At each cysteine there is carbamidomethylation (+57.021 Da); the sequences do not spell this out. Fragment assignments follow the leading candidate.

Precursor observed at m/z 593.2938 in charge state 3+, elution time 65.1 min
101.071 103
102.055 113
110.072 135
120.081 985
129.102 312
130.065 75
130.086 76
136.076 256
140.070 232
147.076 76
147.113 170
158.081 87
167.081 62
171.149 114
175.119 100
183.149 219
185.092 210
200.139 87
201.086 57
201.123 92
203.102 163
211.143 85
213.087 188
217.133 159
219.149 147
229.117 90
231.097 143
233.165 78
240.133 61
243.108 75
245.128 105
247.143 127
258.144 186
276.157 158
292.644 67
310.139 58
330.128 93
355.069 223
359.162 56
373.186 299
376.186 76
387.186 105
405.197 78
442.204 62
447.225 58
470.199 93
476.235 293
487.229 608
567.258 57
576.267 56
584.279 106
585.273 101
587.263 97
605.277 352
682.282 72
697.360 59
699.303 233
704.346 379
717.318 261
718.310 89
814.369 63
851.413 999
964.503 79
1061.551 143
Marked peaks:
ion	m/z
y1 +K	147.113
y2 +E	276.157
y3 +E	405.197
y3(2+)	203.102
y4 +A	476.235
y5 +E	605.277
y6 +V	704.346
y7 +F	851.413
y8 +L	964.503
y9 +P	1061.551
b2 +ET	231.097
b6	717.318
b7 +P	814.369
y1-H2O	129.102
y1-NH3	130.086
y2-H2O	258.144
y3-H2O	387.186
y5-H2O	587.263
b2-H2O	213.087
b3-H2O	310.139
b6-H2O	699.303
a1	102.055
int(PL-CO)	183.149
int(EA)	201.086
int(VE-CO)	201.123
int(PL)	211.143
int(PF-CO)	217.133
int(FV-CO)	219.149
int(VE)	229.117
int(QN)	243.108
int(PF)	245.128
int(FV)	247.143
int(EAE)	330.128
int(PFQ)	373.186
int(FVE)	376.186
int(FVEA)	447.225
int(PFQN)	487.229
int(PFQNP)	584.279
Imm-Q	101.071
Imm-F	120.081
Candidates:
1) ETPFQNPLFVEAEEK [almost certain]
Mods: none | Formula: C81H120N18O27 | Calculated mass: 1776.8570 Da | Share of listed intensity explained: 76% | Order not shown by the fragments: E1-T2, P3-N6

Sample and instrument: Species sampled: Homo sapiens. Sample conditions: material: ejaculated spermatozoa. Peptides were generated by digestion with trypsin. Fragmentation by HCD.